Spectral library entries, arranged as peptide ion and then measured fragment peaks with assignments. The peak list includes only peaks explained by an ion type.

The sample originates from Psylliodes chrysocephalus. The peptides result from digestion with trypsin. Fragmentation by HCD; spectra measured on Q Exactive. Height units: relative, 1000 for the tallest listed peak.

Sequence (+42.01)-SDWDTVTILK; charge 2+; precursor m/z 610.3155
86.097 / 674 = imm(L/I)
88.040 / 168 = imm(D)
102.055 / 99 = a1
129.102 / 303 = y1-H2O
130.087 / 100 = y1-NH3
147.113 / 251 = y1
159.092 / 1000 = imm(W)
197.128 / 111 = int(TI-H2O)
201.123 / 482 = int(TV)
215.138 / 74 = int(TI)
227.066 / 167 = b2-H2O
260.197 / 213 = y2
274.118 / 246 = int(DW-CO)
302.113 / 156 = int(DW)
403.161 / 91 = a3
474.328 / 171 = y4
674.445 / 196 = y6
771.467 / 81 = y7-H2O
789.472 / 430 = y7
Conf.: 0.99

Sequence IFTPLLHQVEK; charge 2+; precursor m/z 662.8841
110.072 / 124 = imm(H)
120.081 / 383 = imm(F)
129.102 / 343 = y1-H2O
130.086 / 142 = y1-NH3
147.113 / 335 = y1
183.149 / 103 = int(PL-CO)
211.143 / 112 = int(PL)
233.165 / 912 = a2
249.124 / 170 = int(FT)
258.145 / 154 = y2-H2O
261.159 / 1000 = b2
276.155 / 246 = y2
362.207 / 214 = b3
482.285 / 834 = y8++
503.279 / 96 = y4
523.801 / 217 = y9-H2O++
532.807 / 458 = y9++
589.341 / 109 = int(PLLHQ)
640.341 / 295 = y5
688.415 / 107 = int(PLLHQV)
753.425 / 191 = y6
866.505 / 105 = y7
963.562 / 801 = y8
1064.611 / 326 = y9
Conf.: 0.99

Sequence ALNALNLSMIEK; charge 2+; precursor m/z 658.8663
147.113 / 151 = y1
157.134 / 1000 = a2
158.092 / 218 = int(NA-CO)
185.128 / 589 = b2
186.087 / 293 = int(NA)
201.123 / 173 = int(LS)
215.138 / 139 = int(IE-CO)
228.134 / 189 = int(LN)
243.133 / 193 = int(IE)
258.144 / 113 = y2-H2O
276.155 / 193 = y2
299.171 / 800 = b3
342.212 / 115 = a4
370.208 / 415 = b4
389.238 / 166 = y3
520.280 / 136 = y4
607.308 / 419 = y5
720.397 / 251 = y6
834.439 / 670 = y7
947.523 / 501 = y8
1018.562 / 244 = y9
1132.603 / 385 = y10
Conf.: 0.99

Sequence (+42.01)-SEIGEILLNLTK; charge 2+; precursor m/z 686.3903
102.055 / 201 = a1
129.102 / 62 = y1-H2O
130.050 / 306 = b1
130.086 / 63 = y1-NH3
147.113 / 136 = y1
171.113 / 72 = int(IG)
187.071 / 55 = int(GE)
197.129 / 65 = int(LT-H2O)
215.140 / 103 = int(LT)
228.133 / 94 = int(LN)
241.082 / 1000 = b2-H2O
243.134 / 61 = int(EI)
248.161 / 240 = y2
259.092 / 442 = b2
300.155 / 247 = int(EIG)
341.219 / 92 = int(LLN)
344.181 / 240 = a3
361.244 / 115 = y3
372.177 / 475 = b3
411.189 / 62 = b4-H2O
413.240 / 111 = int(IGEI)
429.198 / 360 = b4
475.287 / 387 = y4
558.241 / 272 = b5
588.372 / 363 = y5
671.326 / 162 = b6
701.457 / 429 = y6
784.409 / 53 = b7
814.538 / 316 = y7
943.580 / 163 = y8
983.582 / 56 = y9-NH3
1000.603 / 923 = y9
1113.692 / 100 = y10
Conf.: 0.99

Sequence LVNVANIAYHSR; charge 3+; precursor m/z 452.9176
136.076 / 82 = imm(Y)
175.119 / 141 = y1
185.165 / 1000 = a2
213.160 / 281 = b2
262.150 / 85 = y2
399.205 / 164 = y3
466.240 / 127 = y8++
562.266 / 229 = y4
572.794 / 82 = y10++
633.309 / 503 = y5
746.395 / 152 = y6
860.435 / 253 = y7
931.475 / 402 = y8
Conf.: 0.99

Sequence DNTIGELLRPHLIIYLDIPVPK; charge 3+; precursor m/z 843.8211
226.155 / 148 = y2-H2O
230.077 / 368 = b2
244.166 / 1000 = y2
303.130 / 104 = a3
313.114 / 396 = b3-H2O
331.124 / 503 = b3
386.203 / 208 = int(NTIG)
426.197 / 147 = b4-H2O
440.287 / 336 = y4
553.371 / 313 = y5
615.315 / 117 = b11-NH3++
623.829 / 209 = b11++
680.374 / 244 = b12++
728.403 / 112 = b13-NH3++
736.915 / 265 = b13++
793.457 / 189 = b14++
874.996 / 120 = b15++
894.056 / 106 = y15++
944.547 / 205 = y8
950.597 / 125 = y16++
989.046 / 491 = b17++
1012.538 / 144 = b9
1043.627 / 848 = y18++
1057.637 / 189 = y9
1100.173 / 187 = y19++
1170.719 / 102 = y10
Conf.: 0.99